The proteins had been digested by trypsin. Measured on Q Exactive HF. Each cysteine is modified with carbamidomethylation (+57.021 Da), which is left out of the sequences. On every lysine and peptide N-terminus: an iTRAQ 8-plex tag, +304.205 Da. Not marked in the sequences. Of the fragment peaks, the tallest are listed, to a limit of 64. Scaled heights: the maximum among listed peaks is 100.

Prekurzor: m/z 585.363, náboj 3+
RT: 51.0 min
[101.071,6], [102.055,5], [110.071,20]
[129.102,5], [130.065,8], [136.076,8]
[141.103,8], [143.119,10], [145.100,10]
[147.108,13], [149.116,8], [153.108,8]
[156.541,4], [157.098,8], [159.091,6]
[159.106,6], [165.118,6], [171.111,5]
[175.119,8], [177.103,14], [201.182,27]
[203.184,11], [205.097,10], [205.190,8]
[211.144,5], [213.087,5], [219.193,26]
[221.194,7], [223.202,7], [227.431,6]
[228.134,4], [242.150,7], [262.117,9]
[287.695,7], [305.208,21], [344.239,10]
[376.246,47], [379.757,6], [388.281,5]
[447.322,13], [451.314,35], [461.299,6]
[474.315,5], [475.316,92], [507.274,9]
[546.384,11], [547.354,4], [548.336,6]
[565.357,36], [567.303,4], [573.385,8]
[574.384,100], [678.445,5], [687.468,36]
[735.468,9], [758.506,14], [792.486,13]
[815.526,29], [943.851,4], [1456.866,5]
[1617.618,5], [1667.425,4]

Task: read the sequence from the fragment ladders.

The precursor has m/z 585.363 and charge 3+, which gives a neutral mass of 1753.067 Da.

The y-ion series, read from the C-terminus, with a start of 19.018 (water plus a proton):
y1 451.314: +432.296 = K(+304.21)
y2 565.357: +114.043 = N
y3 678.445: +113.088 = L/I
y4 735.468: +57.023 = G
y5 792.486: +57.018 = G
Intact peptide (MH+) less the final y ion: 961.59 = a gap, left open

b series, read from the N-terminus, starting from a proton (1.007):
b1 376.246: +375.239 = A with the terminal +304.21
b2 475.316: +99.070 = V
b3 574.384: +99.068 = V
b4 687.468: +113.084 = L/I
b5 758.506: +71.038 = A
b6 815.526: +57.020 = G

Given the precursor mass, the b ion at 815.526 and the y ion at 792.486 break bonds that are 147.07 apart: F

The peptide matched here is AVVLAGFGGLNK; its mass is calculated as 1753.071 Da. The masses do not tell L from I, so that choice is not read from the ladders.

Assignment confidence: very strong, 99%
Annotated peaks: internal GL-CO 143.119, internal GL 171.111, internal GF-CO 177.103, internal GF 205.097, internal LN 228.134, internal LAG 242.150, internal GFG 262.117, b_1 376.246, a_2 447.322, y_1 451.314, b_2 475.316, a_3 546.384, y_2-NH3 548.336, y_2 565.357, b_3 574.384, y_3 678.445, b_4 687.468, y_4 735.468, b_5 758.506, y_5 792.486, b_6 815.526